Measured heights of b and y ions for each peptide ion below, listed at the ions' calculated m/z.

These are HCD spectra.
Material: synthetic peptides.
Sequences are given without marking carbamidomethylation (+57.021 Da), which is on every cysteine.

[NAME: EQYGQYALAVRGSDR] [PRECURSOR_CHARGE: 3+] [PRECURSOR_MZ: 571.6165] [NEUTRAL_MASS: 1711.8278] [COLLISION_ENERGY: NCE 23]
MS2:
175.119;3 [y1]
258.108;13 [b2]
295.654;2 [y5++]
345.188;3 [y6++]
380.707;11 [y7++]
421.172;2 [b3]
437.249;11 [y8++]
472.767;32 [y9++]
554.299;75 [y10++]
618.328;20 [y11++]
646.839;91 [y12++]
728.371;100 [y13++]

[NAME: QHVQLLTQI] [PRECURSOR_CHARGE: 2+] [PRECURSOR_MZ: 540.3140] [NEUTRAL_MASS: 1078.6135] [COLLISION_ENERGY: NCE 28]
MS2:
132.102;33 [y1]
260.160;32 [y2]
266.125;12 [b2]
303.672;9 [b5++]
360.214;12 [b6++]
361.208;28 [y3]
365.193;19 [b3]
410.737;20 [b7++]
474.292;4 [y4]
493.252;22 [b4]
606.336;92 [b5]
719.420;100 [b6]
820.468;36 [b7]
948.526;25 [b8]

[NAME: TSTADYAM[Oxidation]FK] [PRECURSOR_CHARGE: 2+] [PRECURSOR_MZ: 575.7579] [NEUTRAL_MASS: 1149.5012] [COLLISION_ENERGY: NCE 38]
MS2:
147.113;46 [y1]
189.087;94 [b2]
290.135;5 [b3]
294.181;100 [y2]
338.162;3 [y5++]
395.676;2 [y6++]
441.217;86 [y3]
512.254;82 [y4]
675.317;88 [y5]
790.344;98 [y6]
861.381;56 [y7]
962.429;20 [y8]
1049.461;6 [y9]

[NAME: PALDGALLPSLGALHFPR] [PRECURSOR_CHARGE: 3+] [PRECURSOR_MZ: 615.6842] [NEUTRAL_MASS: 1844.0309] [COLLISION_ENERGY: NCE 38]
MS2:
169.097;60 [b2]
175.119;15 [y1]
272.172;22 [y2]
278.653;10 [y4++]
282.181;19 [b3]
335.195;5 [y5++]
397.208;33 [b4]
399.224;9 [y7++]
419.240;22 [y3]
454.230;5 [b5]
455.767;8 [y8++]
499.283;10 [y9++]
525.267;31 [b6]
547.809;31 [y10++]
556.299;30 [y4]
604.351;2 [y11++]
638.351;26 [b7]
669.383;13 [y5]
740.420;11 [y6]
751.435;10 [b8]
797.442;54 [y7]
910.526;16 [y8]
935.520;3 [b10]
997.558;27 [y9]
1094.611;100 [y10]
1207.695;9 [y11]
1320.779;2 [y12]

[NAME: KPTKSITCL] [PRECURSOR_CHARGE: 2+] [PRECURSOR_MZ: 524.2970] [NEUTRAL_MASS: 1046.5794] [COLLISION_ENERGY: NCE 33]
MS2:
132.102;14 [y1]
226.155;18 [b2]
292.133;65 [y2]
327.203;24 [b3]
328.211;4 [b6++]
378.734;6 [b7++]
393.180;16 [y3]
455.298;6 [b4]
458.750;12 [b8++]
460.250;17 [y8++]
542.330;4 [b5]
655.414;17 [b6]
721.391;13 [y6]
756.461;31 [b7]
822.439;25 [y7]
916.492;10 [b8]
919.492;100 [y8]

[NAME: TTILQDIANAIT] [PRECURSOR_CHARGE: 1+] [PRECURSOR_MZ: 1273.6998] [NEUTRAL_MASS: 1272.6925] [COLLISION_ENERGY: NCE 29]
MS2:
316.187;17 [b3]
429.271;20 [b4]
672.356;30 [b6]
785.440;9 [b7]
1041.557;100 [b10]
1172.652;7 [y11]

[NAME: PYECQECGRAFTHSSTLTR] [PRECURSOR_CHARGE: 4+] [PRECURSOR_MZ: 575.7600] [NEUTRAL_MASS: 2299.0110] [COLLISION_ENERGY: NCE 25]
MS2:
175.119;6 [y1]
261.123;32 [b2]
389.251;3 [y3]
390.166;10 [b3]
490.298;11 [y4]
498.581;6 [y13+++]
541.595;3 [y14+++]
546.226;24 [b13+++]
575.237;19 [b14+++]
577.330;34 [y5]
584.281;7 [y15+++]
604.247;9 [b15+++]
637.625;43 [y16+++]
664.362;44 [y6]
675.625;7 [b17+++]
680.639;100 [y17+++]
699.782;3 [b11++]
734.993;77 [y18+++]
747.368;4 [y13++]
750.306;19 [b12++]
811.889;6 [y14++]
818.835;4 [b13++]
875.918;4 [y15++]
955.933;4 [y16++]

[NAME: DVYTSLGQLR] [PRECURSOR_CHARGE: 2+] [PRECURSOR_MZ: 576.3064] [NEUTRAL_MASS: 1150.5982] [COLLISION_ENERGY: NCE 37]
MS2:
175.119;21 [y1]
215.103;28 [b2]
288.203;5 [y2]
293.687;1 [y5++]
378.166;6 [b3]
416.262;4 [y3]
473.283;55 [y4]
479.214;2 [b4]
586.367;37 [y5]
673.399;99 [y6]
774.447;100 [y7]
937.510;76 [y8]

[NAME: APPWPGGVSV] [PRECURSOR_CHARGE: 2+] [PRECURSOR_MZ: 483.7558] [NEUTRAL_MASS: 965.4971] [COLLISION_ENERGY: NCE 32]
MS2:
118.086;57 [y1]
169.097;46 [b2]
205.118;100 [y2]
266.150;29 [b3]
452.229;33 [b4]
515.282;36 [y6]
663.325;39 [b7]
762.393;43 [b8]
849.425;10 [b9]

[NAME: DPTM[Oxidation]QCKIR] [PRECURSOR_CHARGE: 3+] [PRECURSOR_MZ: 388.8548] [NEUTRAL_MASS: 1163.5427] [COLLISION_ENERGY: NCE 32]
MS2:
175.119;73 [y1]
208.653;5 [y3++]
213.087;16 [b2]
288.203;100 [y2]
288.668;25 [y4++]
352.697;16 [y5++]
416.298;44 [y3]
426.215;48 [y6++]
476.739;68 [y7++]
525.265;5 [y8++]
576.329;72 [y4]
704.387;70 [y5]
851.423;5 [y6]
952.470;4 [y7]

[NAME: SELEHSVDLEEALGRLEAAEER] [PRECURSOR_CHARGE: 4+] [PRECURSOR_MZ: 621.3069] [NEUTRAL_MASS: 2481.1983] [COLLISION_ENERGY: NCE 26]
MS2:
175.119;2 [y1]
217.082;12 [b2]
304.162;2 [y2]
433.204;1 [y3]
449.201;8 [b8++]
491.583;1 [y13+++]
504.241;5 [y4]
505.743;8 [b9++]
515.767;57 [y9++]
529.278;1 [y14+++]
570.264;10 [b10++]
572.309;51 [y10++]
575.278;5 [y5]
607.828;82 [y11++]
634.786;11 [b11++]
670.304;7 [b12++]
672.349;100 [y12++]
675.340;5 [y18+++]
718.354;2 [y19+++]
736.871;43 [y13++]
756.049;32 [y20+++]
782.368;5 [b7]
793.413;7 [y14++]
799.063;1 [y21+++]
850.926;11 [y15++]
897.395;31 [b8]
943.976;2 [y17++]
989.989;2 [b18++]
1010.479;20 [b9]
1012.506;4 [y18++]
1139.521;12 [b10]
1268.564;2 [b11]
1339.601;4 [b12]